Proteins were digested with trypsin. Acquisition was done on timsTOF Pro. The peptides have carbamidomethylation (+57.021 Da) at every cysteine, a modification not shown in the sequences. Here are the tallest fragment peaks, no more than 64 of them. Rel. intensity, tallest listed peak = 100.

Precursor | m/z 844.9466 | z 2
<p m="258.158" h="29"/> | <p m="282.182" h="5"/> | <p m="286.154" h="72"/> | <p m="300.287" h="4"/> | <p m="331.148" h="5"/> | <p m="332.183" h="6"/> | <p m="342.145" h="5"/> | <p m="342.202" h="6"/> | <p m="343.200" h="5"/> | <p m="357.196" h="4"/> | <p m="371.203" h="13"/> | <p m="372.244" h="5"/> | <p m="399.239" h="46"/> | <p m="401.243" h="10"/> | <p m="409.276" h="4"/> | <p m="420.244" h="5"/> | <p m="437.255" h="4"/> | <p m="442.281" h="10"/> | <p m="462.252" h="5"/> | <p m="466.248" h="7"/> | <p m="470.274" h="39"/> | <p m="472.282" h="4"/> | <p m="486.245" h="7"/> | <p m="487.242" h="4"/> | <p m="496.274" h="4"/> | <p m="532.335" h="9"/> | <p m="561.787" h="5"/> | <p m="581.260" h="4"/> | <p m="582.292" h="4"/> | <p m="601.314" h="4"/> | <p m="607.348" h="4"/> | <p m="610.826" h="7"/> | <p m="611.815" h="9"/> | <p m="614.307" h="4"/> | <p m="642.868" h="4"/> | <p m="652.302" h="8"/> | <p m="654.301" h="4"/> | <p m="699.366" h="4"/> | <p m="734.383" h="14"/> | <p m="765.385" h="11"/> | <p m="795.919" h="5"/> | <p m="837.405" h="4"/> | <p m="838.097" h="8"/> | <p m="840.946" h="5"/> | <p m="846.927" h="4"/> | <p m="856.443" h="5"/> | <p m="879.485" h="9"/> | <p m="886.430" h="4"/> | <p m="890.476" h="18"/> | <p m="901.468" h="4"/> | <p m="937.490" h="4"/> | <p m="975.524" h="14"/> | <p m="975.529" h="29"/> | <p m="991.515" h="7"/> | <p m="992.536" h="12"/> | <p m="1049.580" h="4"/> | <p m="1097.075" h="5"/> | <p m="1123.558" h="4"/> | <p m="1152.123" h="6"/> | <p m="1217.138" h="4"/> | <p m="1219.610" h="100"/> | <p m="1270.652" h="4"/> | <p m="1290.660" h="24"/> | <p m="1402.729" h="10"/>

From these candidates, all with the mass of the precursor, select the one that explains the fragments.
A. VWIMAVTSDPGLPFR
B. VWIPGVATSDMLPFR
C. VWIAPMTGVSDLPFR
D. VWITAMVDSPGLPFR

C
Match counts for b and y ions: 6 for A, 5 for B, 13 for C and 5 for D.

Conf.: near certain
Peak annotations: 258.16 a2, 282.18 internal IAP, 286.15 b2, 399.24 b3, 442.28 a4, 470.27 b4, 496.27 y9^2, 532.34 y4, 561.79 y10^2, 601.31 y11-18^2, 734.38 y6, 856.44 b8, 890.48 y8, 937.49 b9-18, 991.52 y9, 1219.61 y11, 1270.65 b12, 1290.66 y12
Looks chimeric with: VEIIDPQADKDLFAPLIADYQR, charge 3, m/z 844.11; its peaks: 342.20 b3, 652.30 y5, 765.39 y6, 975.53 y8